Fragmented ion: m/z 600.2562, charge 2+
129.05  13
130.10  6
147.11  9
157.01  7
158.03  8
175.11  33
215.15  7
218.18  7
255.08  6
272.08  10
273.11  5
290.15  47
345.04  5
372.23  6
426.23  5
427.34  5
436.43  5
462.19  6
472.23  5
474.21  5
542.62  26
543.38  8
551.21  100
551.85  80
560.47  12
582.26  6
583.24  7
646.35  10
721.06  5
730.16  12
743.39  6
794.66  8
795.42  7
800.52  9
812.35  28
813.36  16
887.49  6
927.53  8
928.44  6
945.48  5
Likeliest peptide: RESVVS(ph)GDDR 85%; else RES(ph)VVSGDDR 10%
Positional isomers that this scan does not fully resolve.
PTMs: phosphorylation on S6; Formula: C43H75N16O22P; Calculated monoisotopic mass: 1198.4979 Da; Precursor error: -0.1 ppm; Explained intensity: 52%; Backbone bonds with an ion: 4 of 9; Source protein: Microtubule-associated protein 1B (Map1b, P14873); Protein positions: 987-996; Protein's organism: Mus musculus
Fragment ions, taking the likeliest candidate: 175.11 y1; 290.15 y2; 462.19 y4; 472.23 b4; 157.01 y1-H2O; 158.03 y1-NH3; 272.08 y2-H2O; 945.48 y9-H3PO4; 812.35 b8-H3PO4; 927.53 b9-H3PO4; 129.05 a1; 551.21 precursor-H3PO4^2+; 813.36 b8-H3PO4 iso1; 928.44 b9-H3PO4 iso1

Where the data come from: Species: Mus musculus. Acquisition instrument: Orbitrap Fusion Lumos. Expect fragment mass errors of up to 0.5 m/z.